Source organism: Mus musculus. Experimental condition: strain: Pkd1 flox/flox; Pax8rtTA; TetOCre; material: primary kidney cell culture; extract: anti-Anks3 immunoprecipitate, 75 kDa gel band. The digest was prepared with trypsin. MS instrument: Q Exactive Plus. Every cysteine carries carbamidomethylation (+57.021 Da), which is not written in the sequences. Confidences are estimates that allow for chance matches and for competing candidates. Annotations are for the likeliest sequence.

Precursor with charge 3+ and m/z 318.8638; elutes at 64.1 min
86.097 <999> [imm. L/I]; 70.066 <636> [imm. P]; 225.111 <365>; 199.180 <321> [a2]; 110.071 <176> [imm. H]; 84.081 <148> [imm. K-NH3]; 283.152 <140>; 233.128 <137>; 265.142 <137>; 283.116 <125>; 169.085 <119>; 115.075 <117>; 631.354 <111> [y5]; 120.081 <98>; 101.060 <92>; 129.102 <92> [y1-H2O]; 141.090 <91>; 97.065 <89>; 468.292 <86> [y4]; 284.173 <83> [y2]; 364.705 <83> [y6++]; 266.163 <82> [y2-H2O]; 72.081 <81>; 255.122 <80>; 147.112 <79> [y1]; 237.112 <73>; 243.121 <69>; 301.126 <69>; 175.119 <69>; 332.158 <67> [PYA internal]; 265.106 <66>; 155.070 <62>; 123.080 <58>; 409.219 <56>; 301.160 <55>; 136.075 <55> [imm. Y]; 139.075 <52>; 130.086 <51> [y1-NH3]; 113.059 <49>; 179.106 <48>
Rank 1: LLPYALHK
Certainty: 0.99
Runners-up: none found
Chemical formula: C47H75N11O10 | Monoisotopic mass: 953.5698 Da | Backbone bonds with an ion: 5 of 7 | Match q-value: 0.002 | From protein: Muskelin (Mkln1, O89050) | Position in protein: 15-22 | Taxon: Mus musculus | Precursor neutral mass: 953.570 Da | Order taken from the database: A5-L6